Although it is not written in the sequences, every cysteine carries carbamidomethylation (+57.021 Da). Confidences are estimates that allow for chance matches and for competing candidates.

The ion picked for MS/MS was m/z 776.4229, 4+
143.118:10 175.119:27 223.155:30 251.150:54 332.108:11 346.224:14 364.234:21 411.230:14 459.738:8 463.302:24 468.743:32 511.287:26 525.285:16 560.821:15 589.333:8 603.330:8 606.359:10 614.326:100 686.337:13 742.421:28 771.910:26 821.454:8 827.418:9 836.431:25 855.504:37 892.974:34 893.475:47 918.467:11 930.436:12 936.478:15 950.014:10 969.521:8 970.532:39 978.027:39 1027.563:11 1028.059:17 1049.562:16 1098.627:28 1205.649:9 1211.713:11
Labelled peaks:
ion	m/z
y1 +R	175.12
y5	614.33
y6 +K	742.42
y7 +L	855.50
y8 +D	970.53
y9 +K	1098.63
y10 +I	1211.71
y10++	606.36
y13++ +TDD	771.91
y14++ +E	836.43
y15++ +L	892.97
y17++ +GI	978.03
y18++ +V	1027.56
b2 +HL	251.15
b3 +I	364.23
b4 +V	463.30
b7 +KDD	821.45
b7++	411.23
b8 +D	936.48
b8++	468.74
b9 +I	1049.56
b9++	525.29
b11 +VG	1205.65
b11++	603.33
y14-H2O++	827.42
y17-NH3++	969.52
b3-H2O	346.22
b8-H2O	918.47
b8-H2O++	459.74
a2	223.16
TDD internal	332.11
y15++ isotope	893.48
y18++ isotope	1028.06
Top hit: HLIVKDDDIVGILETDDIKDLKPLNDR
Certainty: 0.99
Modified residues: none; Chemical formula: C136H228N36O46; Theoretical neutral mass: 3101.6608 Da; Share of listed intensity explained: 89%; Bond coverage: 18 of 26; From protein: 20 kDa chaperonin, chloroplastic (KK1_042364, A0A151R1R8); Location: 140-166; Organism: Cajanus cajan; Measured neutral mass: 3101.662 Da; Order taken from the database: H1-L2, K5-D7, T15-D17, P23-D26

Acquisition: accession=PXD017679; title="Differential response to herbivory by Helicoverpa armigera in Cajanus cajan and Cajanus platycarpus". Sample from Cajanus cajan. Leaf protein extraction, FASP digestion with trypsin, C18 stage-tip cleanup, LC-MS/MS on Q Exactive HF. Sample conditions: material: leaf. Peptides were generated by digestion with trypsin. Acquisition instrument: Q Exactive HF.